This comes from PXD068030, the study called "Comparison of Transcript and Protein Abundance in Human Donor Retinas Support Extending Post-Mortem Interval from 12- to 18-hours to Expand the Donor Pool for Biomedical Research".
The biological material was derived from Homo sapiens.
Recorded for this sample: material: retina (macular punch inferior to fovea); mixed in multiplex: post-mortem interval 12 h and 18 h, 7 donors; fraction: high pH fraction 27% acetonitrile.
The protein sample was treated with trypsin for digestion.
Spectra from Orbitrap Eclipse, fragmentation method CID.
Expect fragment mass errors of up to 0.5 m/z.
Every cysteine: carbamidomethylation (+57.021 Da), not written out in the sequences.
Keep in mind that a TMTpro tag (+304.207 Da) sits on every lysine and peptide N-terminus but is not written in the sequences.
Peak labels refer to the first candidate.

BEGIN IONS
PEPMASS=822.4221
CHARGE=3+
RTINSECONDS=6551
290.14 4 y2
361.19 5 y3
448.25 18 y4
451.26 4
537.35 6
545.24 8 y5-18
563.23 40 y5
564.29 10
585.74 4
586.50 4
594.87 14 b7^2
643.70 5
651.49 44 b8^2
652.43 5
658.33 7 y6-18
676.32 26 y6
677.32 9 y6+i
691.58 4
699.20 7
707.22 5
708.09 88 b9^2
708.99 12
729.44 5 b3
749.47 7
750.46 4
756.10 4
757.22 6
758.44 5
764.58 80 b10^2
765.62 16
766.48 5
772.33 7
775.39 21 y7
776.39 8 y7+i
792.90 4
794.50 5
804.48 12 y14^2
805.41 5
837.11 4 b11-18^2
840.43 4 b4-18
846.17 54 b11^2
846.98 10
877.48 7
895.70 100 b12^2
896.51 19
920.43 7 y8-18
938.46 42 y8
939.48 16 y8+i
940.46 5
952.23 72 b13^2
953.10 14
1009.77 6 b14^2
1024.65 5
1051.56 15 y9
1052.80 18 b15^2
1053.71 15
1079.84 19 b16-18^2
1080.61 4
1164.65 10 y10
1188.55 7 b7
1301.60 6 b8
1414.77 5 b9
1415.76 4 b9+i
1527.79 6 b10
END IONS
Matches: {"NYFENTDILIYVIDSADR": "secure, 99%"}
Calculated monoisotopic mass: 2464.2447 Da; Precursor error: -0.1 ppm; Share of listed intensity explained: 79%; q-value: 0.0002; From protein: ADP-ribosylation factor-like protein 3 (ARL3, P36405); Neutral mass: 2464.244 Da; Stretches of unproven order: N1-F3, N5-D7, D17-R18